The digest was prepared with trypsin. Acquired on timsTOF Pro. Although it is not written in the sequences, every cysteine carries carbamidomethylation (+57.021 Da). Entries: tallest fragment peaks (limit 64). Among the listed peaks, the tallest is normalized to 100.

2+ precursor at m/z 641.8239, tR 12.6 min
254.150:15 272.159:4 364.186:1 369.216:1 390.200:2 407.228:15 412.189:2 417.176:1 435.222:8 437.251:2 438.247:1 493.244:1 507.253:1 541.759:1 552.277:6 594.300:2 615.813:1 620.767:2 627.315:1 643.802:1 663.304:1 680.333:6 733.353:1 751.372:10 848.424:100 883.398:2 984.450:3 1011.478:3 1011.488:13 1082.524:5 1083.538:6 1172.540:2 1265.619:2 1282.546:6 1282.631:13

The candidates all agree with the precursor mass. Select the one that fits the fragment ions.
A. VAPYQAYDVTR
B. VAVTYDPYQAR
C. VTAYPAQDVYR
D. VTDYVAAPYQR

C fits best. Count the b and y ions that match: 0 for A, 0 for B, 10 for C and 2 for D.

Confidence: confident
Fragment annotation: y7 848.424 | a4 407.228 | b3-H2O 254.150 | y8 1011.488 | y6 751.372 | b4 435.222 | y5 680.333 | y4 552.277 | y9 1082.524 | b3 272.159 | y3 437.251 | y5-NH3 663.304 | y6-H2O 733.353 | y9²⁺ 541.759